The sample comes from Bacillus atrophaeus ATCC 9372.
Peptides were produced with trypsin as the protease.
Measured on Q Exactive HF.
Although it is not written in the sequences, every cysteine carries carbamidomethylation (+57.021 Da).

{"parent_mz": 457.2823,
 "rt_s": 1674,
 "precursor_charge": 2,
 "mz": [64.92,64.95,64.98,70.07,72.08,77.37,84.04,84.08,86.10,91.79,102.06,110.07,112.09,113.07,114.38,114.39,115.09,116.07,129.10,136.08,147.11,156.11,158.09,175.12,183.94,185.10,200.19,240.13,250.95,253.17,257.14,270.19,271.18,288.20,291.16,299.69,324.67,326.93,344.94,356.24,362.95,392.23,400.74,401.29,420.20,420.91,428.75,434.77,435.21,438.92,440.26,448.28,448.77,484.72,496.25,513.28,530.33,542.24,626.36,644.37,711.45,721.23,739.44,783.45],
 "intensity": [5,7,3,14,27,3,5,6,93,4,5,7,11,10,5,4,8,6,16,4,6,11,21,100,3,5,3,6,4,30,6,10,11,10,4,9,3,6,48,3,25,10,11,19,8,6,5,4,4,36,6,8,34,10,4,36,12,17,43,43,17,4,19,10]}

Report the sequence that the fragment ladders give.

The precursor ion (m/z 457.2823, charge 2+) has a neutral mass of 912.550 Da.

From the C-terminus, the y series, with water plus one proton (19.018) as its origin:
y1 175.12: +156.10 = R
y2 288.20: +113.08 = L/I
y3 401.29: +113.09 = L/I
y4 530.33: +129.04 = E
y5 644.37: +114.04 = N
Step from the final y ion to the whole peptide (MH+): 269.19 = perhaps L/I + R (order unknown)

Beginning at a proton (1.007), read the b ions from the N-terminus:
b2 270.19: +269.18 = perhaps L/I + R (order unknown)
b4 513.28: +243.09 = perhaps D + Q, or E + N, or G + W (order unknown)
b5 626.36: +113.08 = L/I
b6 739.44: +113.08 = L/I
The whole peptide (MH+ - H2O) lies 156.11 above the last b ion, matching R

From these steps alone: <269.18>NELLR. Read L as L or I.

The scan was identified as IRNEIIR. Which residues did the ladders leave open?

Gap 269.18 -> IR (269.185)
The peptide's calculated mass is 912.550 Da.

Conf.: 0.99
Assigned peaks: y1 +R (175.12); y2 +I (288.20); y3 +I (401.29); y4 +E (530.33); y5 +N (644.37); y6 2+ +R (400.74); b2 +IR (270.19); b4 +NE (513.28); b4 2+ (257.14); b5 +I (626.36); b6 +I (739.44); y1-NH3 (158.09); y2-NH3 (271.18); y6-NH3 (783.45); y6-NH3 2+ (392.23); b2-NH3 (253.17); b4-NH3 (496.25); a3 (356.24); a6 (711.45); p-H2O 2+ (448.28); p-NH3 2+ (448.77); immonium E-H2O (84.04); immonium L/I (86.10); immonium E (102.06); immonium R-NH3 (112.09)